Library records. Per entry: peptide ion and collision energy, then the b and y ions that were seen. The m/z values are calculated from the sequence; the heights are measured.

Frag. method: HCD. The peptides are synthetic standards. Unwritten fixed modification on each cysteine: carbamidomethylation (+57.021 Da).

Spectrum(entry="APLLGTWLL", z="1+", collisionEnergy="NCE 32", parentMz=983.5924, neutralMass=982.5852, peak_list={282.181: (100.0, "b3+"), 553.334: (56.0, "b6+"), 395.265: (41.0, "b4+"), 739.414: (39.0, "b7+"), 169.097: (36.0, "b2+"), 452.287: (28.0, "b5+"), 852.498: (20.0, "b8+"), 245.186: (13.0, "y2+"), 702.419: (11.0, "y6+"), 431.265: (9.0, "y3+"), 912.555: (8.0, "y8+")})

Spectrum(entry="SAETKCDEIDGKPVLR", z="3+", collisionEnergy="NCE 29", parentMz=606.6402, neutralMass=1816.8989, peak_list={484.324: (100.0, "y4+"), 784.468: (29.0, "y7+"), 765.901: (24.0, "y13++"), 669.441: (21.0, "y6+"), 159.076: (20.0, "b2+"), 651.330: (19.0, "y11++"), 830.422: (18.0, "y14++"), 715.377: (17.0, "y12++"), 921.362: (17.0, "b8+"), 335.224: (15.0, "y6++"), 392.737: (11.0, "y7++"), 449.279: (10.0, "y8++"), 1149.473: (10.0, "b10+"), 288.119: (8.0, "b3+"), 175.119: (7.0, "y1+"), 242.666: (7.0, "y4++"), 513.801: (6.0, "y9++"), 792.319: (6.0, "b7+"), 389.167: (5.0, "b4+"), 1034.446: (5.0, "b9+"), 461.185: (4.0, "b8++"), 897.552: (4.0, "y8+"), 571.314: (3.0, "y10++"), 612.419: (3.0, "y5+"), 1206.494: (3.0, "b11+"), 288.203: (2.0, "y2+"), 306.713: (2.0, "y5++"), 387.271: (2.0, "y3+"), 517.262: (2.0, "b5+"), 677.292: (2.0, "b6+"), 1141.621: (2.0, "y10+"), 1301.652: (2.0, "y11+"), 667.798: (1.0, "b12++"), 1026.594: (1.0, "y9+")})

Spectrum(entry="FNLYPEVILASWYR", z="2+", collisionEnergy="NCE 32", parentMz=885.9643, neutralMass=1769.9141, peak_list={1233.663: (100.0, "y10+"), 262.119: (78.0, "b2+"), 375.203: (40.0, "b3+"), 908.499: (11.0, "y7+"), 795.415: (10.0, "y6+"), 1396.726: (9.0, "y11+"), 682.331: (7.0, "y5+"), 1007.567: (7.0, "y8+"), 611.294: (5.0, "y4+"), 617.335: (4.0, "y10++"), 1136.610: (4.0, "y9+"), 175.119: (2.0, "y1+"), 524.262: (2.0, "y3+"), 538.266: (2.0, "b4+"), 1509.810: (2.0, "y12+"), 338.182: (1.0, "y2+"), 698.867: (1.0, "y11++")})

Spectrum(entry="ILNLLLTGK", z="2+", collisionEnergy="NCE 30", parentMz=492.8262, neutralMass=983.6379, peak_list={758.477: (100.0, "y7+"), 871.561: (31.0, "y8+"), 227.175: (30.0, "b2+"), 341.218: (26.0, "b3+"), 531.350: (22.0, "y5+"), 305.182: (21.0, "y3+"), 418.266: (20.0, "y4+"), 644.434: (18.0, "y6+"), 147.113: (10.0, "y1+"), 454.302: (9.0, "b4+"), 204.134: (7.0, "y2+"), 567.386: (2.0, "b5+"), 436.284: (1.0, "y8++")})

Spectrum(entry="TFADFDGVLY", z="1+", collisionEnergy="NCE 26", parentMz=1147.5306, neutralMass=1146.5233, peak_list={853.373: (100.0, "b8+"), 966.457: (44.0, "b9+"), 754.304: (37.0, "b7+"), 697.283: (29.0, "b6+"), 435.187: (28.0, "b4+"), 582.256: (20.0, "b5+"), 249.123: (13.0, "b2+"), 320.160: (7.0, "b3+"), 295.165: (6.0, "y2+"), 713.350: (5.0, "y6+")})

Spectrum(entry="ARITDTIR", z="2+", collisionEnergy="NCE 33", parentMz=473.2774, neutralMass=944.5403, peak_list={557.304: (100.0, "b5+"), 389.251: (83.0, "y3+"), 175.119: (66.0, "y1+"), 718.409: (66.0, "y6+"), 658.352: (61.0, "b6+"), 605.325: (49.0, "y5+"), 771.436: (20.0, "b7+"), 228.146: (16.0, "b2+"), 504.278: (12.0, "y4+"), 288.203: (6.0, "y2+"), 437.759: (6.0, "y7++"), 442.277: (5.0, "b4+"), 329.680: (3.0, "b6++"), 341.230: (1.0, "b3+")})

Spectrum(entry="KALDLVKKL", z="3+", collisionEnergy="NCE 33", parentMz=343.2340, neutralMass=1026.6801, peak_list={260.197: (100.0, "y2+"), 388.292: (80.5, "y3+"), 428.250: (39.1, "b4+"), 487.360: (37.0, "y4+"), 715.471: (34.8, "y6+"), 313.223: (15.2, "b3+"), 600.444: (13.0, "y5+"), 132.102: (10.9, "y1+"), 414.781: (10.9, "y7++"), 541.334: (10.9, "b5+"), 300.726: (8.7, "y5++"), 244.184: (6.5, "y4++"), 358.239: (6.5, "y6++"), 200.139: (4.3, "b2+"), 450.300: (4.3, "y8++"), 768.498: (2.2, "b7+")})

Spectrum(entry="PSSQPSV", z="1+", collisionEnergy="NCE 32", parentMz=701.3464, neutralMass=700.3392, peak_list={400.183: (100.0, "b4+"), 302.171: (82.0, "y3+"), 185.092: (40.0, "b2+"), 272.124: (19.0, "b3+"), 205.118: (16.0, "y2+"), 497.235: (9.0, "b5+"), 430.230: (5.0, "y4+"), 584.267: (5.0, "b6+")})

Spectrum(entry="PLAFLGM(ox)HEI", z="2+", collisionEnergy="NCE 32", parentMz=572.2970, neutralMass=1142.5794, peak_list={211.144: (100.0, "b2+"), 933.450: (72.0, "y8+"), 282.181: (65.0, "b3+"), 398.203: (48.0, "y3+"), 602.260: (42.0, "y5+"), 862.413: (36.0, "y7+"), 715.344: (33.0, "y6+"), 1046.534: (23.0, "y9+"), 429.250: (20.0, "b4+"), 506.750: (12.0, "b9++"), 442.228: (8.0, "b8++"), 545.239: (7.0, "y4+"), 542.334: (6.0, "b5+"), 746.391: (4.0, "b7+"), 132.102: (3.0, "y1+"), 599.355: (3.0, "b6+"), 883.449: (3.0, "b8+"), 431.710: (2.0, "y7++"), 261.145: (1.0, "y2+")})

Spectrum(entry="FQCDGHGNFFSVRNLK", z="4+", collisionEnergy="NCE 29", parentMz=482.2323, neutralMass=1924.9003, peak_list={550.932: (100.0, "y14+++"), 591.325: (30.9, "y10++"), 276.134: (18.5, "b2+"), 716.441: (18.5, "y6+"), 459.246: (17.3, "y12+++"), 688.365: (12.3, "y12++"), 593.618: (11.1, "y15+++"), 745.879: (11.1, "y13++"), 497.588: (9.9, "y13+++"), 147.113: (8.6, "y1+"), 440.239: (8.6, "y11+++"), 659.854: (8.6, "y11++"), 863.510: (7.4, "y7+"), 505.793: (4.9, "y8++"), 432.259: (3.7, "y7++"), 530.341: (3.7, "y4+"), 562.814: (3.7, "y9++"), 629.409: (3.7, "y5+"), 825.894: (3.7, "y14++"), 260.197: (2.5, "y2+"), 358.724: (2.5, "y6++"), 373.140: (2.5, "b6++"), 436.165: (2.5, "b3+"), 458.672: (2.5, "b8++"), 1181.643: (1.2, "y10+")})